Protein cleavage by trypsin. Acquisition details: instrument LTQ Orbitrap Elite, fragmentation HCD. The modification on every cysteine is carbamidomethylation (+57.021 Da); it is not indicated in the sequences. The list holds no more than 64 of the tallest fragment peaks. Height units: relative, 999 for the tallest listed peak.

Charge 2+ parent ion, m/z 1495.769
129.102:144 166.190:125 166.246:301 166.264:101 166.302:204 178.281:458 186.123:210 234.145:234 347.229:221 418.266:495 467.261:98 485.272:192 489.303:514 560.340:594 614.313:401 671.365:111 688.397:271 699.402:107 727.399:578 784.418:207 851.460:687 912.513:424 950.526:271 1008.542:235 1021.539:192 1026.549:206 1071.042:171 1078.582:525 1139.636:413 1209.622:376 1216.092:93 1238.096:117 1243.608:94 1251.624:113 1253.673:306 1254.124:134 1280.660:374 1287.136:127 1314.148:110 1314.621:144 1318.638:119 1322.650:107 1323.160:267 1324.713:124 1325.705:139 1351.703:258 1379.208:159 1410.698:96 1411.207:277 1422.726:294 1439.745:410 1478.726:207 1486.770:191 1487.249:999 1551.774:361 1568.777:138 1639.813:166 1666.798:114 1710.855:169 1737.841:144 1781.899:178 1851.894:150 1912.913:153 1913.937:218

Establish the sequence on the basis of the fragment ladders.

With m/z 1495.769 and charge 2+, the precursor has a neutral mass of 2989.523 Da.

y series, C-terminal end first, starting from the mass of water plus a proton (19.018):
y2 234.145: +215.127 = possibly K + S (order not shown)
y3 347.229: +113.084 = L/I
y4 418.266: +71.037 = A
y5 489.303: +71.037 = A
y6 560.340: +71.037 = A
y7 688.397: +128.057 = Q
y8 851.460: +163.063 = Y
y9 950.526: +99.066 = V
y(n) 1078.582: +128.056 = possibly Q, or A + G (order not shown)
y(n) 1209.622: +131.040 = M
y(n) 1280.660: +71.038 = A
y(n) 1351.703: +71.043 = A
y(n) 1422.726: +71.023 = A
y(n) 1551.774: +129.048 = E
y(n) 1666.798: +115.024 = D
y(n) 1737.841: +71.043 = A
y(n) 1851.894: +114.053 = N
Remaining mass between the last y ion and MH+: 1138.64 = an unresolved gap

b ladder (N-terminus first), start = proton (1.007):
b(n) 485.272: +484.265 = an unresolved gap
b(n) 614.313: +129.041 = E
b(n) 727.399: +113.086 = L/I
b(n) 784.418: +57.019 = G
b(n) 912.513: +128.095 = K
b(n) 1026.549: +114.036 = N
b(n) 1139.636: +113.087 = L/I
b(n) 1253.673: +114.037 = N
b(n) 1324.713: +71.040 = A
b(n) 1439.745: +115.032 = D
b(n) 1568.777: +129.032 = E
b(n) 1639.813: +71.036 = A
b(n) 1710.855: +71.042 = A
b(n) 1781.899: +71.044 = A

Together the steps give [gap 484.265]ELGKNLNADEAAAM[gap 128.056]VYQAAAL[gap 215.127], with each open stretch written as its mass. I and L are not distinguished.

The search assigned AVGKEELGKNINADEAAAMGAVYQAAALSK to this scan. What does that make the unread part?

AVGKE accounts for the 484.265 gap (calc. 484.265).
GA accounts for the 128.056 gap (calc. 128.059).
SK accounts for the 215.127 gap (calc. 215.127).
Calculated mass 2989.518 Da; observed 2989.523 Da.

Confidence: high
Fragment assignments:
m/z 129.102: y_1-H2O
m/z 186.123: int(GK)
m/z 234.145: y_2
m/z 347.229: y_3
m/z 418.266: y_4
m/z 467.261: b_5-H2O
m/z 485.272: b_5
m/z 489.303: y_5
m/z 560.340: y_6
m/z 614.313: b_6
m/z 671.365: y_7-NH3
m/z 688.397: y_7
m/z 699.402: a_7
m/z 727.399: b_7
m/z 784.418: b_8
m/z 851.460: y_8
m/z 912.513: b_9
m/z 950.526: y_9
m/z 1008.542: b_10-H2O
m/z 1026.549: b_10
m/z 1078.582: y_11
m/z 1139.636: b_11
m/z 1209.622: y_12
m/z 1216.092: b_24²⁺
m/z 1251.624: b_25²⁺
m/z 1253.673: b_12
m/z 1280.660: y_13
m/z 1287.136: b_26²⁺
m/z 1314.148: b_27-NH3²⁺
m/z 1322.650: b_27²⁺
m/z 1323.160: b_27²⁺+i
m/z 1324.713: b_13
m/z 1325.705: b_13+i
m/z 1351.703: y_14
m/z 1379.208: b_28²⁺
m/z 1410.698: y_28²⁺
m/z 1411.207: y_28²⁺+i
m/z 1422.726: y_15
m/z 1439.745: b_14
m/z 1486.770: p-H2O²⁺
m/z 1487.249: p-NH3²⁺
m/z 1551.774: y_16
m/z 1568.777: b_15
m/z 1639.813: b_16
m/z 1666.798: y_17
m/z 1710.855: b_17
m/z 1737.841: y_18
m/z 1781.899: b_18
m/z 1851.894: y_19
m/z 1912.913: b_19